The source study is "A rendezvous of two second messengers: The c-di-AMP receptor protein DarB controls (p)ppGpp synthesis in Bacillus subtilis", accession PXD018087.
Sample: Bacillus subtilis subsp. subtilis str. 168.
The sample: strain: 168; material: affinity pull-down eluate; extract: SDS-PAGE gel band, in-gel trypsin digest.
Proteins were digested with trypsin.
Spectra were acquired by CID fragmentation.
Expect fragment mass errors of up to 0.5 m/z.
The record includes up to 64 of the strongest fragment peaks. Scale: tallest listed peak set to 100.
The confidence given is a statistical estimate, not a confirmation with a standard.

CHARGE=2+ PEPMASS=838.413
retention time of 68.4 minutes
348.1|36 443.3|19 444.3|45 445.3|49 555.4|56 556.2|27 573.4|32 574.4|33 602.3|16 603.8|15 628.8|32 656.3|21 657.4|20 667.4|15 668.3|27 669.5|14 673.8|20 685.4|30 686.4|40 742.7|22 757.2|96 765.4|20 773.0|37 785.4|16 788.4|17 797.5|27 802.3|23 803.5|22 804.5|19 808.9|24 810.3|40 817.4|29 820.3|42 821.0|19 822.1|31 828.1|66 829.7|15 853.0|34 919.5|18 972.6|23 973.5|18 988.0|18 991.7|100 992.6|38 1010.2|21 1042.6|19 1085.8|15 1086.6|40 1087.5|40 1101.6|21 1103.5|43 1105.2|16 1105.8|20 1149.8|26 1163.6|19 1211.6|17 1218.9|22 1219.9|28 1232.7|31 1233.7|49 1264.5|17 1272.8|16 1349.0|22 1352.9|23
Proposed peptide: EAEQNLYAAIEPAEK
Probability correct: 0.99
Modified residues: none
Elemental formula: C73H114N18O27
Intensity explained: 32%
Protein match: Plipastatin synthase subunit D (ppsD, P94459)
Protein positions: 1039-1053
Species: Bacillus subtilis
Observed mass: 1674.811 Da
Interpreted peaks: 444.3: y4, 573.4: y5, 667.4: b6-H2O, 668.3: b6-NH3 or y6-H2O, 673.8: y12²⁺, 685.4: b6, 686.4: y6, 757.2: y7, 829.7: prec-H2O²⁺, 919.5: b8, 972.6: b9-H2O, 973.5: b9-H2O M+1, 991.7: y9, 992.6: y9 M+1, 1103.5: b10, 1232.7: b11